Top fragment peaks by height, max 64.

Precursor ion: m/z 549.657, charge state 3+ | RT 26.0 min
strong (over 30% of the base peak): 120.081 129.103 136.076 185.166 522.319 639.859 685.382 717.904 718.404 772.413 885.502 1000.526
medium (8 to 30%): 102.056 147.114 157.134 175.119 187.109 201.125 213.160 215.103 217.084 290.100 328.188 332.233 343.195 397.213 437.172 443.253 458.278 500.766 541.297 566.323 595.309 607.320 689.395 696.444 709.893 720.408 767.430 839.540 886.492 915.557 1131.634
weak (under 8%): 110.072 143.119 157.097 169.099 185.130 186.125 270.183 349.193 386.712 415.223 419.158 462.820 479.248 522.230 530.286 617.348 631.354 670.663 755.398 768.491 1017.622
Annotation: 120.081 (imm F), 129.103 (y1-H2O), 147.114 (y1), 185.166 (a2), 213.160 (b2), 270.183 (b3), 332.233 (y3), 566.323 (y10++), 631.354 (b6), 639.859 (y11++), 689.395 (y12++), 717.904 (y13++), 718.404 (y13++ isotope), 767.430 (y14++), 1131.634 (y10)
Hits:
1. IVGVFDNDLTKIGKK (confidence 99%)
PTMs: none
Molecular formula: C75H127N19O22
Monoisotopic mass: 1645.9403 Da
Matched intensity: 33%
Precursor neutral mass: 1645.949 Da

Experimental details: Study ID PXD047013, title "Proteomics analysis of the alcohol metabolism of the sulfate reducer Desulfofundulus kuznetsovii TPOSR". The biological material was derived from Desulfofundulus sp. TPOSR. Experimental condition: strain: TPOSR (DSM 110707); genome: GCF_011393055.1; material: cells; treatment: lactate (20 mM) as electron donor; time: mid-exponential phase. Proteolytic enzyme: trypsin. Spectra were recorded on Orbitrap Exploris 480 using HCD fragmentation.